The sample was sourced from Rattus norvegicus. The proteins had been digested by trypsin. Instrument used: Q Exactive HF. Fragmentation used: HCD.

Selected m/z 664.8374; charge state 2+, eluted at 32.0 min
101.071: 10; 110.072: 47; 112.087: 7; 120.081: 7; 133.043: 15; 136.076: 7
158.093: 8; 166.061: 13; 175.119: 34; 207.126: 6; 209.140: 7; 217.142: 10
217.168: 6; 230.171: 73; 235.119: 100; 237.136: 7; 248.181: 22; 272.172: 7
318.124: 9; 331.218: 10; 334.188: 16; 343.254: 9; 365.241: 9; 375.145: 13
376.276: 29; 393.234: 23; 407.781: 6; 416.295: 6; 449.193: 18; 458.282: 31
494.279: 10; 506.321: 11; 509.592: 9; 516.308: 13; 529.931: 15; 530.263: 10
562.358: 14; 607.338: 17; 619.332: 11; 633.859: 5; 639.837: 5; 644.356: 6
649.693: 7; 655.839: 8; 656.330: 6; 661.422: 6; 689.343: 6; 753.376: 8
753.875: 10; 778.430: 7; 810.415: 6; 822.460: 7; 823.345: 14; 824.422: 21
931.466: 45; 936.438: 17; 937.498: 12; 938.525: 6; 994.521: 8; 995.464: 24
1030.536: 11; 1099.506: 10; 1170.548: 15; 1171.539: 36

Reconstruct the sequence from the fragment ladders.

The precursor at m/z 664.8374 with charge 2+ has a neutral mass of 1327.660 Da.

y-ion ladder, read starting at the C-terminus, from H2O plus a proton (19.018):
y1 175.119: +156.101 = R
y? 823.345: +648.226 = a gap (residues unknown)
y? 936.438: +113.093 = L/I
How far from the last y ion to MH+? 392.23 = Y with the terminal +229.16

The b series is read from the N-terminus and starts from a proton (1.007):
b1 393.234: +392.227 = Y with the terminal +229.16
b2 506.321: +113.087 = L/I
b4 753.376: +247.055 = a gap (could be C(+57.02) + S, in either order)
b5 824.422: +71.046 = A
b6 937.498: +113.076 = L/I
b7 994.521: +57.023 = G
From the final b ion to the full peptide (MH+, water subtracted): 316.14 = a gap (could be C(+57.02) + R, in either order)

Between the cleavages of b 994.521 and y 175.119, by the precursor mass: 160.03 = C(+57.02)

The steps fix (tmt)-YL<gap 247.055>ALGC(cam)R, where a mass stands for residues that they leave open. L stands for leucine or isoleucine, which have the same mass.

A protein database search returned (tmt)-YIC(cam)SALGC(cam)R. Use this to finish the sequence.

247.055: C(cam)S, 247.063 by calculation
Whole peptide: calculated 1327.658 Da, measured 1327.660.

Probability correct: 0.99
Fragment matches:
175.119 → y1 +R
823.345 → y7
936.438 → y8 +I
393.234 → b1 +(tmt)-Y
506.321 → b2 +I
753.376 → b4 +C(cam)S
824.422 → b5 +A
937.498 → b6 +L
994.521 → b7 +G
158.093 → y1-NH3
318.124 → y2-NH3
375.145 → y3-NH3
365.241 → a1
655.839 → precursor-H2O²⁺
656.330 → precursor-NH3²⁺
112.087 → Imm-R-NH3
133.043 → Imm-C(cam)
136.076 → Imm-Y
230.171 → cleaved tag